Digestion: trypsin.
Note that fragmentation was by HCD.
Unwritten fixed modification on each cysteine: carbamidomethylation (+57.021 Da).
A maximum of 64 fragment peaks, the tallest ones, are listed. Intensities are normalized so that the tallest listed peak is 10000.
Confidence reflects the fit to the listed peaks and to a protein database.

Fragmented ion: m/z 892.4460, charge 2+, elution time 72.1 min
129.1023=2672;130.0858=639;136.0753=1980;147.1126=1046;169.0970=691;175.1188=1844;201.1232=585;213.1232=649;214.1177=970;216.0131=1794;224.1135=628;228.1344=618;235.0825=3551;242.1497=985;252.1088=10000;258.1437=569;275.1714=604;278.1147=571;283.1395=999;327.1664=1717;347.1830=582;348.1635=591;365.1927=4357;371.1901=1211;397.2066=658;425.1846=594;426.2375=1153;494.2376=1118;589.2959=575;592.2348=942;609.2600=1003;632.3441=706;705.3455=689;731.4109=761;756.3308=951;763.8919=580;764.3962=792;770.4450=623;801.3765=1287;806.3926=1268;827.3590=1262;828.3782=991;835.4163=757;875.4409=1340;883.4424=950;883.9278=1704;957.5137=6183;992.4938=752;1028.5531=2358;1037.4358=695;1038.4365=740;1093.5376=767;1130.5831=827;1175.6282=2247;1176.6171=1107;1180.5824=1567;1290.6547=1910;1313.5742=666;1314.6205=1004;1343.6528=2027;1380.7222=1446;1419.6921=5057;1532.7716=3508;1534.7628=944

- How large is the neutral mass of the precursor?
  The m/z less the proton mass (1.00728), all multiplied by 2, is 1782.877 Da.

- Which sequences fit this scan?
    NHIEDFAPEVAWVTR, 0.99

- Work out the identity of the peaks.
  - 175.1188: y1
- 632.3441: y5
- 731.4109: y6
- 957.5137: y8
- 1028.5531: y9
- 1175.6282: y10
- 1290.6547: y11
- 1419.6921: y12
- 1532.7716: y13
- 835.4163: y14++
- 252.1088: b2
- 365.1927: b3
- 494.2376: b4
- 609.2600: b5
- 756.3308: b6
- 827.3590: b7
- 235.0825: b2-NH3
- 347.1830: b3-H2O
- 348.1635: b3-NH3
- 592.2348: b5-NH3
- 224.1135: a2
- 883.4424: precursor-H2O++
- 883.9278: precursor-NH3++
- 169.0970: AP internal
- 201.1232: VT internal
- 397.2066: APEV internal

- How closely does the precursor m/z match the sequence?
  Using the theoretical m/z of 892.4417, one obtains an error of +4.8 ppm.

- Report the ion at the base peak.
  Peak m/z 252.1088 -> b2: the first 2 residues (NH), charge 1+.

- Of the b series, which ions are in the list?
  b2, b3, b4, b5, b6 and b7.

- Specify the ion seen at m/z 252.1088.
  The signal at m/z 252.1088 corresponds to b2, namely the first 2 residues (NH), charge 1+.